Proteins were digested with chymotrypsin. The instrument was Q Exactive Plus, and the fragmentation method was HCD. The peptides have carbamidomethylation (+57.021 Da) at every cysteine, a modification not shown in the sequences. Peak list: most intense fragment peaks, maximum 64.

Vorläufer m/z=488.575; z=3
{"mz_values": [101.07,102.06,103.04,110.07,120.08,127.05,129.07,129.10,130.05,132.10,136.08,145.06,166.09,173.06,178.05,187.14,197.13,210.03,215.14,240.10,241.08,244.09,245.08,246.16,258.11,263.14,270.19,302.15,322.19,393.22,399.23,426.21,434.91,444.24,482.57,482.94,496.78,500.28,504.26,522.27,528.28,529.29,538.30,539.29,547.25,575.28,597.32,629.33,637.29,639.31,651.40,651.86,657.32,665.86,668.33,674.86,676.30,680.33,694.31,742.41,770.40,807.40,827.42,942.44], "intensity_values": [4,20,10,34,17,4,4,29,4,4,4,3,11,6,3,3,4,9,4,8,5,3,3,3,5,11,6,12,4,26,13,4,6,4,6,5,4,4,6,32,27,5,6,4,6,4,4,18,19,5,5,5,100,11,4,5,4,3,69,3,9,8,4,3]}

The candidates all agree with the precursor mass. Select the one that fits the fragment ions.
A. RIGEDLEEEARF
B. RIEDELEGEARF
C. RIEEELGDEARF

Option C, RIEEELGDEARF. b and y ions that find a matching peak: 6 for A, 7 for B and 13 for C.

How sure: confident
Peak identities:
- b5, 657.32
- y6, 694.31
- y4, 522.27
- b4, 528.28
- y3, 393.22
- imm. E, 102.06
- y5, 637.29
- a5, 629.33
- imm. F, 120.08
- b3, 399.23
- y1, 166.09
- b6, 770.40
- y7, 807.40
- precursor-H2O³⁺, 482.57
- y4-H2O, 504.26
- internal-GD, 173.06
- b2, 270.19
- b5-H2O, 639.31
- b7, 827.42
- y2, 322.19
- a4, 500.28
- y6-H2O, 676.30
- internal-GD-CO, 145.06
- a6, 742.41
- internal-DE, 245.08